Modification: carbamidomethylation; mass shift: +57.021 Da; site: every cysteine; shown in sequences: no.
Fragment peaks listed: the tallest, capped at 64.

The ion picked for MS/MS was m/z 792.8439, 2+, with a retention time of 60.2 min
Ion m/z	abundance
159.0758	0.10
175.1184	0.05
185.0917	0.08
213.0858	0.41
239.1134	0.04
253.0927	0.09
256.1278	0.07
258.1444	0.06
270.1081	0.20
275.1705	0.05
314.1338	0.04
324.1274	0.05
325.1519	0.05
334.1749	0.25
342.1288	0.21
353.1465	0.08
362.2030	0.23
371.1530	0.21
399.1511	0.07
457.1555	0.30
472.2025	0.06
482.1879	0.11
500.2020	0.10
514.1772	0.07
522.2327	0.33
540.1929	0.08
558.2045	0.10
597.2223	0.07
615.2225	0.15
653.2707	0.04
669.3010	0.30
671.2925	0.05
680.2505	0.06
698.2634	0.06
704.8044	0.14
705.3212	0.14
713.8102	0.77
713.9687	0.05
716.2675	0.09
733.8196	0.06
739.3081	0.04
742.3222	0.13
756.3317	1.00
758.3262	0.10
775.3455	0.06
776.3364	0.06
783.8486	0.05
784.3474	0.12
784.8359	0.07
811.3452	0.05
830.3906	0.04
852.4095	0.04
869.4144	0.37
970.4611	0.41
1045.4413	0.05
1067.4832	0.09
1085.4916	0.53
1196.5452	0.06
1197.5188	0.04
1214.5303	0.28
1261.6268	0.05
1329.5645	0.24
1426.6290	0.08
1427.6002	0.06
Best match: TGPDEDTISFCSQK
Probability: 0.99
PTMs: only the fixed ones | Precursor mass error: -2.6 ppm | Share of listed intensity explained: 80% | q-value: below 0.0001 | Stretches of unproven order: Q13-K14
Peak identities:
y6: 756.3317
y12(2+): 713.8102
y9: 1085.4916
int PD: 213.0858
y8: 970.4611
y7: 869.4144
y4: 522.2327
int PDED: 457.1555
y5: 669.3010
y10: 1214.5303
y11: 1329.5645
y3: 362.2030
b4: 371.1530
int PDE: 342.1288
int GPD: 270.1081
b6: 615.2225
y12-H2O(2+): 704.8044
y13(2+): 742.3222
b5-H2O: 482.1879
b5: 500.2020
int PDEDT: 558.2045
b2: 159.0758
y9-H2O: 1067.4832
b7: 716.2675
y12: 1426.6290
int PD-CO: 185.0917
b4-H2O: 353.1465
b3: 256.1278
int GPDE: 399.1511
b7-H2O: 698.2634
y2-NH3: 258.1444
a5: 472.2025
b8-H2O: 811.3452
prec-H2O(2+): 783.8486
y2: 275.1705
b10-H2O: 1045.4413
y10-NH3: 1197.5188
y6-NH3: 739.3081

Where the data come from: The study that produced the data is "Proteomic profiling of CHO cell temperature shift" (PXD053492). The sample is from Cricetulus griseus. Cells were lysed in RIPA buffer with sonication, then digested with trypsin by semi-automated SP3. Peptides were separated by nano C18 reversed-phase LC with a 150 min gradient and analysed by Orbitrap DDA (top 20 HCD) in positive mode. Sample details: strain: CHO-K1 (monoclonal antibody producing); material: cells; medium: SFM-II; treatment: temperature shift to 31 °C. Cleaved with trypsin. Acquired on Orbitrap Eclipse with HCD.